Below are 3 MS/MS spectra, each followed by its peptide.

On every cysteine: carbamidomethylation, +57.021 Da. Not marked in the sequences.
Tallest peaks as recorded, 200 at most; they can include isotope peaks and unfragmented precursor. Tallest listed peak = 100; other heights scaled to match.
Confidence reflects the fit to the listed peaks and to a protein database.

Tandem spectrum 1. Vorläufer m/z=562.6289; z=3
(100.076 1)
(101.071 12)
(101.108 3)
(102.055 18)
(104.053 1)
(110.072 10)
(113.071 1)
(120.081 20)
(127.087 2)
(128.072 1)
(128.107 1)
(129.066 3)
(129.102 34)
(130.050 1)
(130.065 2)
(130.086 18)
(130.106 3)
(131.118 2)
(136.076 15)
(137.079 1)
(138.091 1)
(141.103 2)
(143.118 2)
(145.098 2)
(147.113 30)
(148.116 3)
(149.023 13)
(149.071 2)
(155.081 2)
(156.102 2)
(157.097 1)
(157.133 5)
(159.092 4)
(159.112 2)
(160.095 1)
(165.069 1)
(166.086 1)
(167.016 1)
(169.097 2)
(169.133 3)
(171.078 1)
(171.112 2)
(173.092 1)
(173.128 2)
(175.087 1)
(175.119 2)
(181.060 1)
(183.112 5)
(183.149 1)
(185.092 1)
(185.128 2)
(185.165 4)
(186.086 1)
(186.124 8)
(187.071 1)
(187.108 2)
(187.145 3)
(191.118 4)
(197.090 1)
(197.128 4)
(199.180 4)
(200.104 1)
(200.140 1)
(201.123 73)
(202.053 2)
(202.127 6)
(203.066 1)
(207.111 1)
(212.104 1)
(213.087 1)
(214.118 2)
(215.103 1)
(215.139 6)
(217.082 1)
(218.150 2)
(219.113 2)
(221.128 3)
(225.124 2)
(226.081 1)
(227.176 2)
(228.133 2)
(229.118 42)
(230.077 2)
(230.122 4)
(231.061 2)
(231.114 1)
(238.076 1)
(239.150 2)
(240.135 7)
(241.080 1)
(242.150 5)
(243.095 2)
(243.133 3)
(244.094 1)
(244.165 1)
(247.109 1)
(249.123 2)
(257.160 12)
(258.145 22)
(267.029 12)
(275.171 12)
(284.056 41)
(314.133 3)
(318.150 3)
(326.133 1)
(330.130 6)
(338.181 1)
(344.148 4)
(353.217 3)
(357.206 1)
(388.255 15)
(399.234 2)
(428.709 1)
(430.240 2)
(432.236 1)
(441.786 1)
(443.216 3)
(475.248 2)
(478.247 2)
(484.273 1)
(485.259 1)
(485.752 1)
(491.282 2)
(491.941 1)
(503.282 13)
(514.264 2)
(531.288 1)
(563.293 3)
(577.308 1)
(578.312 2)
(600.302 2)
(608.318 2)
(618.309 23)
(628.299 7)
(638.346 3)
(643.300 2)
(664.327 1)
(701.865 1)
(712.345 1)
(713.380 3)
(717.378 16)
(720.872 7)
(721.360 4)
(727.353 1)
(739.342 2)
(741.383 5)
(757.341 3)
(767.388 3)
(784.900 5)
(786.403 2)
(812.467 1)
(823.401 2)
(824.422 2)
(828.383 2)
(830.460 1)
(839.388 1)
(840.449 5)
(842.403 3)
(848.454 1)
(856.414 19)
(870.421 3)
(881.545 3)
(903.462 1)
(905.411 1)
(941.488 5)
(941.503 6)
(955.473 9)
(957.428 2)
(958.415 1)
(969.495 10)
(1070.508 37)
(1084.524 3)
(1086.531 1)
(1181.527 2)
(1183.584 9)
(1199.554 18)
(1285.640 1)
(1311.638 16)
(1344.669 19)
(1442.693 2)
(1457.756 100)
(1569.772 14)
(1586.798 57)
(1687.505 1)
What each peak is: 101.071 (Q immonium), 101.108 (K immonium), 102.055 (E immonium), 129.102 (y(1)-H2O), 130.086 (y(1)-NH3), 138.091 (y(2)++), 147.113 (y(1)), 148.116 (y(1) isotope), 187.108 (VD-CO internal), 200.140 (NL-CO internal), 201.123 (a(2)), 202.127 (a(2) isotope), 203.066 (DD-CO internal), 215.103 (VD internal), 215.139 (EI-CO internal), 225.124 (EI-H2O internal), 228.133 (NL internal), 229.118 (b(2)), 230.077 (DN internal), 230.122 (b(2) isotope), 231.061 (DD internal), 242.150 (LQ internal), 243.133 (EI internal), 257.160 (y(2)-H2O), 258.145 (y(2)-NH3), 275.171 (y(2)), 330.130 (VDD internal), 388.255 (y(3)), 399.234 (IER internal), 428.709 (b(7)++), 443.216 (LVDD internal), 503.282 (y(4)), 514.264 (IERD internal), 600.302 (y(5)-H2O), 608.318 (y(10)++), 618.309 (y(5)), 664.327 (y(11)-NH3++), 717.378 (y(6)), 720.872 (y(12)-NH3++), 784.900 (y(13)-H2O++), 830.460 (y(7)), 839.388 (b(7)-NH3), 856.414 (b(7)), 941.503 (a(8)), 969.495 (b(8)), 1183.584 (b(10)), 1344.669 (y(11)), 1457.756 (y(12)), 1569.772 (y(13)-NH3), 1586.798 (y(13))
Sequence: VEIERDNLVDDLQK
Assignment confidence: 99%
Not ruled out: nothing close

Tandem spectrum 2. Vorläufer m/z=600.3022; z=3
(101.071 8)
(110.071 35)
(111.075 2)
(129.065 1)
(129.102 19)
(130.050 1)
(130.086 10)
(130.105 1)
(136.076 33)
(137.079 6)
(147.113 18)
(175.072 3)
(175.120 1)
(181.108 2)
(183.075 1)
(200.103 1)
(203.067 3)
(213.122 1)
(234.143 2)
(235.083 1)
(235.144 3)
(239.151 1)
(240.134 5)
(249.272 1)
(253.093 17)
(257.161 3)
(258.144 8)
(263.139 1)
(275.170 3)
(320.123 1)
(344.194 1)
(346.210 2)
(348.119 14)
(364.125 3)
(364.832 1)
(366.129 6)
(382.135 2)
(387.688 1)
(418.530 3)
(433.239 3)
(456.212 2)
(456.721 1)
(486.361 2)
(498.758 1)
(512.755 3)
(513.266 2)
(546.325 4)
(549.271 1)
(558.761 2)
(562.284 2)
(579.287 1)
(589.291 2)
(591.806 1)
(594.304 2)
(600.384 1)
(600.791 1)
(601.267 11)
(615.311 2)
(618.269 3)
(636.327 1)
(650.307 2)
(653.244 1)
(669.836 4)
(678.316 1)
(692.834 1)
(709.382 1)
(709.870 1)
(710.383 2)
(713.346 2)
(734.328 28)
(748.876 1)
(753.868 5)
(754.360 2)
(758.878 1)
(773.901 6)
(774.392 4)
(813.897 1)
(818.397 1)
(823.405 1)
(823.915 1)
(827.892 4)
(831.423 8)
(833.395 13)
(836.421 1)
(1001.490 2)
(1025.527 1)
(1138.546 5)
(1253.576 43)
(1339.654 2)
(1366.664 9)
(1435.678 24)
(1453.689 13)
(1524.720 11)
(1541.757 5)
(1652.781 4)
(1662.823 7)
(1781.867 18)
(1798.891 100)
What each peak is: 101.071 (Q immonium), 110.071 (H immonium), 111.075 (H immonium isotope), 129.102 (y(1)-H2O), 130.086 (y(1)-NH3), 130.105 (y(1)-H2O isotope), 147.113 (y(1)), 200.103 (AQ internal), 235.083 (b(2)-H2O), 253.093 (b(2)), 257.161 (y(2)-H2O), 258.144 (y(2)-NH3), 275.170 (y(2)), 346.210 (y(3)), 364.125 (b(3)-H2O), 382.135 (b(3)), 387.688 (b(6)++), 433.239 (y(4)), 456.212 (b(7)++), 512.755 (b(8)++), 513.266 (y(9)++), 546.325 (y(5)), 594.304 (parent-H2O+++), 618.269 (b(5)), 709.382 (y(12)++), 753.868 (b(13)-H2O++), 754.360 (b(13)-NH3++), 773.901 (y(13)++), 818.397 (b(14)-NH3++), 831.423 (y(14)++), 1025.527 (y(9)), 1138.546 (b(9)), 1253.576 (b(10)), 1366.664 (b(11)), 1435.678 (b(12)-H2O), 1453.689 (b(12)), 1524.720 (b(13)), 1652.781 (b(14)), 1798.891 (parent)
Sequence: HDEHVRHINDLSAQK
Assignment confidence: 99%
Not ruled out: nothing close

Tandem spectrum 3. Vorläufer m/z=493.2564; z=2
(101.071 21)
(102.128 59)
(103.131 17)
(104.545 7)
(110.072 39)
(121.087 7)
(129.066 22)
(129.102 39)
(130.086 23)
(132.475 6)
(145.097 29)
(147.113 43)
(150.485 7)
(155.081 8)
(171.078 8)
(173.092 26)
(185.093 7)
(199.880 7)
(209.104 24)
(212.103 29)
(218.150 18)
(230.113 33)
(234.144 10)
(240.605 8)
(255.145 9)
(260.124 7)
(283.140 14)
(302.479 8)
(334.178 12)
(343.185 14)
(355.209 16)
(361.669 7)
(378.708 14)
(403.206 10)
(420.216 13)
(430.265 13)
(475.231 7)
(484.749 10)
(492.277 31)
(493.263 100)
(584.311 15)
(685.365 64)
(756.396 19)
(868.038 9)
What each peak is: 101.071 (a(2)), 110.072 (H immonium), 129.066 (b(2)), 129.102 (y(1)-H2O), 130.086 (y(1)-NH3), 145.097 (AT-CO internal), 147.113 (y(1)), 155.081 (AT-H2O internal), 173.092 (AT internal), 209.104 (HA internal), 212.103 (b(3)-H2O), 218.150 (y(2)), 230.113 (b(3)), 283.140 (b(4)-H2O), 334.178 (y(6)-H2O++), 343.185 (y(6)++), 355.209 (y(3)), 378.708 (y(7)++), 484.749 (parent-NH3++), 584.311 (y(5)), 685.365 (y(6)), 756.396 (y(7))
Sequence: GATATTQHAK
Assignment confidence: 99%
Not ruled out: nothing close

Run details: Sample from Danio rerio. Protein cleavage by trypsin. Instrument | Q Exactive. Where isotope peaks gave a fragment's charge, it was converted to its singly charged m/z.